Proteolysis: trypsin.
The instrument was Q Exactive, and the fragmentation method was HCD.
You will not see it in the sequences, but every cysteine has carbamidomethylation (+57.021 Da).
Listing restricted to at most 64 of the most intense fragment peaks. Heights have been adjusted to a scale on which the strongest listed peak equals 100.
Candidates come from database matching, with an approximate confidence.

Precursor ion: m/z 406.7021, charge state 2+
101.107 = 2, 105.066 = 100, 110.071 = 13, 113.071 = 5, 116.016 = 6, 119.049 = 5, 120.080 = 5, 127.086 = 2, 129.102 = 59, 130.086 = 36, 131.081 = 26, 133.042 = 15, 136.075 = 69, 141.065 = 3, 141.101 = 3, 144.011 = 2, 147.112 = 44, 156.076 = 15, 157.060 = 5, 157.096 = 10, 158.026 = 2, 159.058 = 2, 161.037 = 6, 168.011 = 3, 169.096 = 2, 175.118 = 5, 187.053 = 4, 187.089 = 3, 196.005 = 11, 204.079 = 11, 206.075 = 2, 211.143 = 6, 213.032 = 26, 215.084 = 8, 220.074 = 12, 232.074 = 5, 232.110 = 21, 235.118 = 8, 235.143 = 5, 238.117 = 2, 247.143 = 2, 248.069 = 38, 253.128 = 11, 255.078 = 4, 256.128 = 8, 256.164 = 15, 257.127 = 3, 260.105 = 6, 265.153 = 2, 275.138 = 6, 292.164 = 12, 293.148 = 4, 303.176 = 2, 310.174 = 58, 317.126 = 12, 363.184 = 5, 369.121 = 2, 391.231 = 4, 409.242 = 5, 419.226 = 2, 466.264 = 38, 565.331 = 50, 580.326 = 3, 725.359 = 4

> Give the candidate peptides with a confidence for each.
SCVGVYK, probability 99%

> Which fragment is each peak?
136.075 imm(Y), 129.102 y1-H2O, 310.174 y2, 565.331 y5, 147.112 y1, 248.069 b2, 466.264 y4, 130.086 y1-NH3, 232.110 internal CV-CO, 256.164 internal VGV, 133.042 imm(C(cam)), 292.164 y2-H2O, 220.074 a2, 317.126 internal CVG, 157.096 internal VG, 260.105 internal CV, 409.242 y3, 363.184 y6²⁺, 293.148 y2-NH3, 391.231 y3-H2O, 725.359 y6, 101.107 imm(K), 419.226 internal VGVY